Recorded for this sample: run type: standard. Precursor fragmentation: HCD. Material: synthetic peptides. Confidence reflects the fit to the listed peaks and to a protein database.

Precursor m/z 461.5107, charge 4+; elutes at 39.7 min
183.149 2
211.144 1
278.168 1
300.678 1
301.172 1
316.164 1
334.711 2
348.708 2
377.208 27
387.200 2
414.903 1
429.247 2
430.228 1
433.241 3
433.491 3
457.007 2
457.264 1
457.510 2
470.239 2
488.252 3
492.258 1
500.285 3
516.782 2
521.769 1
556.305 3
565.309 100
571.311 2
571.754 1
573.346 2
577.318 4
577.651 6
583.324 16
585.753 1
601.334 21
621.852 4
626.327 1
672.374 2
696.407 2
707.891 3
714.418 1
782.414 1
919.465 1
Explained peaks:
- 782.414: y6
- 919.465: y7
- 516.782: y8²⁺
- 565.309: y9²⁺
- 377.208: y9³⁺
- 621.852: y10²⁺
- 414.903: y10³⁺
- 672.374: y11²⁺
- 707.891: y12²⁺
- 577.318: y15³⁺
- 433.241: y15⁴⁺
- 211.144: b2
- 429.247: b4
- 500.285: b5
- 601.334: b6
- 714.418: b7
- 556.305: y9-H2O²⁺
- 583.324: b6-H2O
- 696.407: b7-H2O
- 183.149: a2
- 457.007: parent-H2O⁴⁺
- 316.164: internal PAF
- 387.200: internal PAFA
- 488.252: internal PAFAT
- 433.491: y15⁴⁺ 13C
- 577.651: y15³⁺ 13C
Proposed peptide: LPAFATIPIHQLQHEK
Probability: 99%
Modifications: none; Elemental formula: C86H135N23O22; Monoisotopic mass: 1842.0152 Da; Bonds covered: 9 of 15; Precursor neutral mass: 1842.014 Da